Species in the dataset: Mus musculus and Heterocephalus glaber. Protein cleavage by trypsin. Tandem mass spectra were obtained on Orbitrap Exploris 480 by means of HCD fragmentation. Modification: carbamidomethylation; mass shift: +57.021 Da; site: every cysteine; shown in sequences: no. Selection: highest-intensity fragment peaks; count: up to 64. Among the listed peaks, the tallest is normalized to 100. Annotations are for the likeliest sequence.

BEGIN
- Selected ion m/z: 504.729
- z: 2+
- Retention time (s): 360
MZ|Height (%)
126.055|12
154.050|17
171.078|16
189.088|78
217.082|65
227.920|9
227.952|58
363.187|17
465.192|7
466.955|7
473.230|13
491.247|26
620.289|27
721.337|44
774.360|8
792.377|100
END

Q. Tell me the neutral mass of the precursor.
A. 1007.443 Da. Working: subtract the proton mass 1.00728 from the m/z, then multiply by 2.

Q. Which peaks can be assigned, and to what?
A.
- a2, 189.088
- b2, 217.082
- y3, 363.187
- y4, 491.247
- y5, 620.289
- y6, 721.337
- y7-H2O, 774.360
- y7, 792.377

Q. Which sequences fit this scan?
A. SEATEQSEK
Estimated confidence: confident

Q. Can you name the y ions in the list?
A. y3, y4, y5, y6 and y7.

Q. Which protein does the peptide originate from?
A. Atlastin-1 (ATL1, A0A0P6JCD8, Heterocephalus glaber), residues 547 to 555 (other genes whose proteins hold it: 1).

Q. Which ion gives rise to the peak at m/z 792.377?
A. The identity of the m/z 792.377 peak is y7: the last 7 residues (ATEQSEK), charge 1+.

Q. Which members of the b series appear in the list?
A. b2.